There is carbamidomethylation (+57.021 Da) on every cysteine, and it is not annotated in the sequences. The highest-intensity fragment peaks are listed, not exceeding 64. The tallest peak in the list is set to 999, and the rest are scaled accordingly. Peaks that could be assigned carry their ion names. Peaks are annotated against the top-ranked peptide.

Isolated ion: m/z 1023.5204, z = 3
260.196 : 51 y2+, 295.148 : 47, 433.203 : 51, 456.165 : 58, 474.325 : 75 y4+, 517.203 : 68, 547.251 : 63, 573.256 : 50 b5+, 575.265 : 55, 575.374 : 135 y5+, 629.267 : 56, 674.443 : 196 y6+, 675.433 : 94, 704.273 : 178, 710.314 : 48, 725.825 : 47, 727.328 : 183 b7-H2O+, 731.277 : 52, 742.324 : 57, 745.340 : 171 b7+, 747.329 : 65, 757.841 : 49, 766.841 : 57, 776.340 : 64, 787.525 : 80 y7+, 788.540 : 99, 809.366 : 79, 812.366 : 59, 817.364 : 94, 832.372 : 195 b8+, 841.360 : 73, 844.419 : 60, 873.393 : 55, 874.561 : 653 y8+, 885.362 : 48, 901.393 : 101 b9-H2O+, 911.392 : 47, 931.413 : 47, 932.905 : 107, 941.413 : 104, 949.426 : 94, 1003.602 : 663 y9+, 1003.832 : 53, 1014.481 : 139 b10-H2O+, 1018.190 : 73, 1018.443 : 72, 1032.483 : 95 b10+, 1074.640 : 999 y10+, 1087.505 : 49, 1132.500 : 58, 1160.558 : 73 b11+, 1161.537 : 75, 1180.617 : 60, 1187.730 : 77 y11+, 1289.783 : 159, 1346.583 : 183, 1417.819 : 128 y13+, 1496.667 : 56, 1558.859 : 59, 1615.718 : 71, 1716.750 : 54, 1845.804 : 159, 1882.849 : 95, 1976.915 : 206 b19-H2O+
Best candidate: LDTQDTASSLQSDSTTETIAESIVTTILK (near certain)
Molecular formula: C128H218N32O54
Error: +3.2 ppm
Cleavages seen: 15 of 28
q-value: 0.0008
Organism: Mus musculus
Measured neutral mass: 3067.539 Da

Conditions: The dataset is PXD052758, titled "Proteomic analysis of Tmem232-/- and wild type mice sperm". Sampled organism(s): Mus musculus. Experimental condition: material: sperm from caudal epididymis; time: 8 weeks old; multiplexed genotypes: Tmem232 knockout and wild type. Digestion of the proteins employed trypsin. Instrument of acquisition: timsTOF Pro. The software merged each recognised isotope cluster into one peak at charge 1.